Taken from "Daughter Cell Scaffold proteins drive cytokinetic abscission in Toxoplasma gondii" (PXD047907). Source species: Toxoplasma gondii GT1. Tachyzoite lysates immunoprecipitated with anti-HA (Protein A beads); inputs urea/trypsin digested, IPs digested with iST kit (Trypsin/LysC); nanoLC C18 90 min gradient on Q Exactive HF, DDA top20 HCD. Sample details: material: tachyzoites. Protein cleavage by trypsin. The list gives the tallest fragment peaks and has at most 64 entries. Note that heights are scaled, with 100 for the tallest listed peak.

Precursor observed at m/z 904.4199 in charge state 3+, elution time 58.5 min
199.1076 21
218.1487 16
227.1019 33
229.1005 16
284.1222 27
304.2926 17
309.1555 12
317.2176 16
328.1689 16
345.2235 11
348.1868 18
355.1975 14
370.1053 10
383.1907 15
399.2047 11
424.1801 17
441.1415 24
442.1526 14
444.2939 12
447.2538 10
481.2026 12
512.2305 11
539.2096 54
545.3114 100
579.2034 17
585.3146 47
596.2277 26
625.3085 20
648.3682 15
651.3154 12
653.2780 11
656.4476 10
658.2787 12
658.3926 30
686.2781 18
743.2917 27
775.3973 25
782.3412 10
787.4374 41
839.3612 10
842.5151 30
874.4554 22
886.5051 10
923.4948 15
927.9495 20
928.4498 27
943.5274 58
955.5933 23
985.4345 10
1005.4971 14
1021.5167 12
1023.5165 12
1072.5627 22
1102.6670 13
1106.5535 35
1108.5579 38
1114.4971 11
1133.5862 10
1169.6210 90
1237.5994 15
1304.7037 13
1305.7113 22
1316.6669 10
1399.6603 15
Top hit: FTMC(cam)LFGPPNDDFPEGVELPMVAK
Confidence: confident, 99%
Other contenders: -
Theoretical neutral mass: 2710.2481 Da
Precursor error: -3.8 ppm
Intensity explained: 51%
Cleavages seen: 11 of 23
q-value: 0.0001
Source protein: Putative anonymous antigen-1 (TGGT1_312630, S7W1P0)
Species: Toxoplasma gondii
Measured neutral mass: 2710.238 Da
Order not shown by the fragments: F1-L5, F6-G7, P8-F13, P20-M21, A23-K24
Ion assignments:
218.1487  y_2
284.1222  internal PEG
309.1555  internal PPN
317.2176  y_3
328.1689  internal PMV
383.1907  internal PEGV
399.2047  internal FGPP
424.1801  internal PPND
442.1526  internal PNDD
512.2305  internal PEGVE
539.2096  internal PPNDD
545.3114  y_5
585.3146  y_11(2+)
653.2780  b_5
658.3926  y_6
686.2781  internal PPNDDF
782.3412  b_6-H2O
787.4374  y_7
839.3612  b_7-H2O
886.5051  y_8
927.9495  y_17(2+)
928.4498  y_17(2+) isotope
943.5274  y_9
1072.5627  y_10
1169.6210  y_11